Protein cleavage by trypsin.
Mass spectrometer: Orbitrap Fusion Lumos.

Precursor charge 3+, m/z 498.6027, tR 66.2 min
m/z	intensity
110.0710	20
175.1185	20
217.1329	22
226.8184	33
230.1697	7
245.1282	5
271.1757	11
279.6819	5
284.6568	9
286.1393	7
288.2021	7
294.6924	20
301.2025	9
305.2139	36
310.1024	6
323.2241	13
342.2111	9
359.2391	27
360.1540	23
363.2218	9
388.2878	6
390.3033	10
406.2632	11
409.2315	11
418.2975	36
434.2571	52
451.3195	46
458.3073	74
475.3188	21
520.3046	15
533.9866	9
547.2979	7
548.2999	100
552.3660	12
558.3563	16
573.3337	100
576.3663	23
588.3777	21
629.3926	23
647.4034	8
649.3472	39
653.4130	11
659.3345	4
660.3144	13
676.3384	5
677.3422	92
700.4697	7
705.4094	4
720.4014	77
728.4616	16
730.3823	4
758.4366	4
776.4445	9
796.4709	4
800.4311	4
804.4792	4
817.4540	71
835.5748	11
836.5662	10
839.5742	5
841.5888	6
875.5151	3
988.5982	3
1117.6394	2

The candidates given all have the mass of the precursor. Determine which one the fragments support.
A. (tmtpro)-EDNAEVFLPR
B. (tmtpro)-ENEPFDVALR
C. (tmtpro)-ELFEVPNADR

Option B. b and y ions matched in the spectrum: 2 for A, 11 for B and 2 for C.

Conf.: confident, 99%
What each peak is: {"b2": 548.30, "y5": 573.33, "b3": 677.34, "y6": 720.40, "y4": 458.31, "y7": 817.45, "b1": 434.26, "a3": 649.35, "cleaved tag": 305.21, "y3": 359.24, "internal PFD": 360.15, "internal PF-CO": 217.13, "y1": 175.12, "a2": 520.30, "b3-NH3": 660.31, "a1": 406.26, "y2-NH3": 271.18, "y7²⁺": 409.23, "y3-NH3": 342.21, "y2": 288.20, "internal DVA": 286.14, "internal PF": 245.13, "y7-NH3": 800.43, "b3-H2O": 659.33}